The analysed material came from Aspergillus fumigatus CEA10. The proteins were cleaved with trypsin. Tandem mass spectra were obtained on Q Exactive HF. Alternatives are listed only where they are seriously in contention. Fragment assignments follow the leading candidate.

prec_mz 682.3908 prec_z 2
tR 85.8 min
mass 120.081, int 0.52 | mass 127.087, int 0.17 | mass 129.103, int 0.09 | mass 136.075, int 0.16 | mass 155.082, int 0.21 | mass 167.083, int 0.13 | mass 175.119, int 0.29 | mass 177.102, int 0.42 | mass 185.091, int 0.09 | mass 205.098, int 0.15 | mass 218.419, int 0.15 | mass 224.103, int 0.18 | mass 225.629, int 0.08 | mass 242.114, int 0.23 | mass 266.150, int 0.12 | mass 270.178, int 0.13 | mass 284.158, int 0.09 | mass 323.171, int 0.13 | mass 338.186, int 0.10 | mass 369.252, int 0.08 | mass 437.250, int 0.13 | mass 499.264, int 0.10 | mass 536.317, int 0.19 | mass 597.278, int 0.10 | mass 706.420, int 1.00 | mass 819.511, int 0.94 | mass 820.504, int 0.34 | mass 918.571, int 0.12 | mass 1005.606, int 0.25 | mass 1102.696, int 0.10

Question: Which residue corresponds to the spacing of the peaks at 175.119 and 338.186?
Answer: The spacing of 163.067 matches tyrosine (Y), whose residue mass is 163.063.

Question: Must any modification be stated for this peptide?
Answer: No.

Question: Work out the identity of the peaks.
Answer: 706.420 is y6; 819.511 is y7; 120.081 is F immonium; 177.102 is a2; 175.119 is y1; 1005.606 is y9; 242.114 is int. GPS; 155.082 is int. GP; 536.317 is y4; 224.103 is int. GPS-H2O; 127.087 is int. GP-CO; 136.075 is Y immonium; 205.098 is b2; 167.083 is int. PS-H2O; 270.178 is int. VLG; 437.250 is y3; 918.571 is y8; 266.150 is int. PSV-H2O; 338.186 is y2; 284.158 is int. PSV; 185.091 is int. PS; 369.252 is int. GIVV

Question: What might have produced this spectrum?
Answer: GFGPSVLGIVVYR
P(correct): 99%

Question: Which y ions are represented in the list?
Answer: y1, y2, y3, y4, y6, y7, y8 and y9.

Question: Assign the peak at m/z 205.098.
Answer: Ion: b2. m/z: 205.098. Corresponds to the first 2 residues (GF), charge 1+.

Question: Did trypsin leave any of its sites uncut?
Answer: None.